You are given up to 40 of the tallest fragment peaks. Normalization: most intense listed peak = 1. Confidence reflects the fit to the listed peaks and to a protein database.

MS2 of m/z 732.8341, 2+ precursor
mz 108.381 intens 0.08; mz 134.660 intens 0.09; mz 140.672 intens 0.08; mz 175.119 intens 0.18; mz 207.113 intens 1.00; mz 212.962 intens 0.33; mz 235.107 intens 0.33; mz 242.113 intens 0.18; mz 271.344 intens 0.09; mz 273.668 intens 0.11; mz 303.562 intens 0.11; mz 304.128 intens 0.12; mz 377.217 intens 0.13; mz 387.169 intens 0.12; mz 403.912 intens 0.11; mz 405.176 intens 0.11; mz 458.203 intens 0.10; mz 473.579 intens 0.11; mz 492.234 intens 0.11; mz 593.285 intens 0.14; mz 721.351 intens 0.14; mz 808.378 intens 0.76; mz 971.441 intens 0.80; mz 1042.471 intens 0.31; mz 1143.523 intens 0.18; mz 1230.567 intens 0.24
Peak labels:
y1 +R	175.12
y3 +TT	377.22
y4 +D	492.23
y5 +T	593.29
y6 +Q	721.35
y7 +S	808.38
y8 +Y	971.44
y9 +A	1042.47
y10 +T	1143.52
y11 +S	1230.57
b2 +SF	235.11
b3-18	304.13
b4-18	405.18
a2	207.11
Potential peptides:
- SFSTAYSQTDTTR [firm]
Mods: none; Calculated monoisotopic mass: 1463.6529 Da; Mass error: +0.5 ppm; Share of listed intensity explained: 75%; Source protein: Acyl-CoA dehydrogenase family member 11 (ACAD11, Q0P5G8)

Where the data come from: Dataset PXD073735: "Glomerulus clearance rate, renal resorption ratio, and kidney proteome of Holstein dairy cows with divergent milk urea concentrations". The sample was prepared from Bos taurus. Sample conditions: strain: German Holstein; material: kidney cortex and medulla; medium: total mixed ration, 15% crude protein. enzyme=trypsin. Instrument | Q Exactive HF.